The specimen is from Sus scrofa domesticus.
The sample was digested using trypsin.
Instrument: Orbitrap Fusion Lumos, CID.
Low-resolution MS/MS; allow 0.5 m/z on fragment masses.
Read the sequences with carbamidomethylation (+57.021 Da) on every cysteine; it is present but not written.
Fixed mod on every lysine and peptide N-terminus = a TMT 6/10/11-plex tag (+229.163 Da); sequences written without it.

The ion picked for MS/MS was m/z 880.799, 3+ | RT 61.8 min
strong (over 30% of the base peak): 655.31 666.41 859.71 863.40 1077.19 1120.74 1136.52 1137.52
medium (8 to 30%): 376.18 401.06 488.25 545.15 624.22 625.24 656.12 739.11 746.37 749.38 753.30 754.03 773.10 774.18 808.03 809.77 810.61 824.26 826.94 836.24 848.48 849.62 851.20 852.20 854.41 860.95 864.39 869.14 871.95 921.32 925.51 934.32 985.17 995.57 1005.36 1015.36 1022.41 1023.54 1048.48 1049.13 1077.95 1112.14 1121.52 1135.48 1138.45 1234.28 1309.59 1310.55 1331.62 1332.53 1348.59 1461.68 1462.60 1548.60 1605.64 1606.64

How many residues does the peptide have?
Residues: 22.

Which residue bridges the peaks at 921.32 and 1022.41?
They sit 101.09 apart, and that matches threonine (T) (residue mass 101.05).

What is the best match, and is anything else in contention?
HISSLEVANEPVLTFTQGSPER, 0.99

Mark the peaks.
401.06 y3, 488.25 y4, 545.15 y5, 655.31 b10++, 666.41 y12++, 749.38 b5-H2O, 753.30 b12++, 774.18 y7, 809.77 b13++, 921.32 y8, 934.32 b15++, 995.57 b7, 1005.36 y9-NH3, 1022.41 y9, 1048.48 b17++ or b8-H2O, 1077.19 b18++, 1120.74 b19++, 1135.48 y10, 1137.52 y21++, 1309.59 b10, 1310.55 b10 isotope, 1331.62 y12, 1332.53 y12 isotope

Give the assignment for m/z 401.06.
Identity of m/z 401.06: y3 - the last 3 residues (PER), charge 1+.

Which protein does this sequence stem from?
Multifunctional fusion protein (A0A8D0W9Q0), residues 80 to 101; it is shared, with other genes numbering 19.

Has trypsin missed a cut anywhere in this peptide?
It has none.

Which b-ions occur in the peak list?
b7, b10, b12, b13, b15, b18 and b19.